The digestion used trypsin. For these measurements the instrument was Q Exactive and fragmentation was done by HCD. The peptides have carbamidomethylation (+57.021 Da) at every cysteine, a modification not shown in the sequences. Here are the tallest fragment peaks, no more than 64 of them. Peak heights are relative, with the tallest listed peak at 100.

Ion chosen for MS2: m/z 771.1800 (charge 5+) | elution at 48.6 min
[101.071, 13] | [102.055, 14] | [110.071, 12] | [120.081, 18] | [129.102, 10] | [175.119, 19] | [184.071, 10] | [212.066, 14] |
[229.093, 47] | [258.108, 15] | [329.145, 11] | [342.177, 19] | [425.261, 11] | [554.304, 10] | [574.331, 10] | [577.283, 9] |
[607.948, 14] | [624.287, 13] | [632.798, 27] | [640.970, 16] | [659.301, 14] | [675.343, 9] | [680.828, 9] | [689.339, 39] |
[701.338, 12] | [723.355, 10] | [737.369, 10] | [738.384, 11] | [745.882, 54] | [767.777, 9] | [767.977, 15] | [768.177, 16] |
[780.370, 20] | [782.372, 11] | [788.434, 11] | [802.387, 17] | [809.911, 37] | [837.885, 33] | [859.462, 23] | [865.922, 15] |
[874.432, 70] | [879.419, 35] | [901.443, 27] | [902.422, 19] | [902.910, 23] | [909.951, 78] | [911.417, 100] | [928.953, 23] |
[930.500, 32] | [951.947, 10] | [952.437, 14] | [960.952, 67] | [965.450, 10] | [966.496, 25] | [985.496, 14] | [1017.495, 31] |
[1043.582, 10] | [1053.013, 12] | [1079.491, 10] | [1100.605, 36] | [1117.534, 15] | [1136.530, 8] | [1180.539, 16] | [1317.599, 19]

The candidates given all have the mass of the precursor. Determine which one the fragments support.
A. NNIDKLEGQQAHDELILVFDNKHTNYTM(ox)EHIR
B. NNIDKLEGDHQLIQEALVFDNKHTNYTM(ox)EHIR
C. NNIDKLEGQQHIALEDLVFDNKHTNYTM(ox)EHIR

The answer is NNIDKLEGDHQLIQEALVFDNKHTNYTM(ox)EHIR, option B. b and y ions with a match: 22 for A, 30 for B and 22 for C.

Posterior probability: 99%
Assigned peaks: 101.071: imm Q | 102.055: imm E | 110.071: imm H | 120.081: imm F | 175.119: y1 | 212.066: b2-NH3 | 229.093: b2 | 258.108: internal QE | 329.145: internal QEA | 342.177: b3 | 425.261: y3 | 554.304: y4 | 607.948: y14+++ | 624.287: b11-NH3++ | 632.798: b11++ | 640.970: y15+++ | 659.301: y10++ | 680.828: b12-NH3++ | 689.339: b12++ | 701.338: y5 | 723.355: y11++ | 737.369: b13-NH3++ | 738.384: y6-CH4SO | 745.882: b13++ | 767.777: precursor-NH3^5 | 767.977: precursor-NH3^5 isotope | 768.177: precursor-NH3^5 2nd isotope | 780.370: y12++ | 802.387: y6 | 809.911: b14++ | 837.885: y13++ | 865.922: b15-NH3++ | 874.432: b15++ | 879.419: y14-CH4SO++ | 901.443: b16-NH3++ | 902.422: y14-H2O++ | 902.910: y14-NH3++ | 909.951: b16++ | 911.417: y14++ | 928.953: y15-CH4SO++ | 951.947: y15-H2O++ | 952.437: y15-NH3++ | 960.952: y15++ | 965.450: y7 | 966.496: b17++ | 985.496: y16-CH4SO++ | 1017.495: y16++ | 1053.013: y17++ | 1079.491: y8 | 1117.534: y18++ | 1136.530: b10 | 1180.539: y9 | 1317.599: y10
Probably mixed in: EVDVGLAADVGTLQR, 2+, precursor 771.91. Ions: 574.331: y5 | 859.462: y8 | 930.500: y9 | 1043.582: y10 | 1100.605: y11